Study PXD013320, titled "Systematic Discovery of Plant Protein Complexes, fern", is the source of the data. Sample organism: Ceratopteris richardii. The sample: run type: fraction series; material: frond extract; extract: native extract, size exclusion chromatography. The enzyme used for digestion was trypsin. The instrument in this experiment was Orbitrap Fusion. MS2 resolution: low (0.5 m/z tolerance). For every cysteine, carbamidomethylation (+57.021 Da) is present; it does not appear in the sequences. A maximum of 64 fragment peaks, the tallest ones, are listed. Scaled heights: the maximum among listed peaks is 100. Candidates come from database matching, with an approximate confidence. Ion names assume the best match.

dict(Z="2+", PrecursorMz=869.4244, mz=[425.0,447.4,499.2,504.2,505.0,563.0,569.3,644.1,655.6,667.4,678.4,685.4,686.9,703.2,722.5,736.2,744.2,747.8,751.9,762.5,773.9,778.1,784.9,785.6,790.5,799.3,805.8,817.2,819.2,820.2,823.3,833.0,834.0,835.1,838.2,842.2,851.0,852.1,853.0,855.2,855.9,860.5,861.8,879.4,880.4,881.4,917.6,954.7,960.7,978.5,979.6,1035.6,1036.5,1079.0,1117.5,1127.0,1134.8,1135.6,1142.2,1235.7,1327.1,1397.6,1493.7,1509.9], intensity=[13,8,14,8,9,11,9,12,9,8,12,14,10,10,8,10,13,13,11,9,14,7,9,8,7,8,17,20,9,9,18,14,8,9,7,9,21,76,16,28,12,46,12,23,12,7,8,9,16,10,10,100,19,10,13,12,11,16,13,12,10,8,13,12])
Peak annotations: y6 at 678.4, b7-18 at 685.4, b7 at 703.2, y16(2+) at 819.2, parent-18(2+) at 860.5, y8 at 879.4, y8+i at 880.4, y9 at 978.5, y10 at 1035.6, y10+i at 1036.5, y11-17 at 1117.5, y11 at 1134.8, y12 at 1235.7
ID: TQDSATVGVNSDGFIAR
Conf.: very high, 99%
Theoretical neutral mass: 1736.8329 Da
Precursor mass error: +0.8 ppm
Share of listed intensity explained: 31%
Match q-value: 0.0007
Protein's organism: Ceratopteris richardii
Neutral mass: 1736.834 Da
Stretches of unproven order: Q2-A5, N10-S11, D12-R17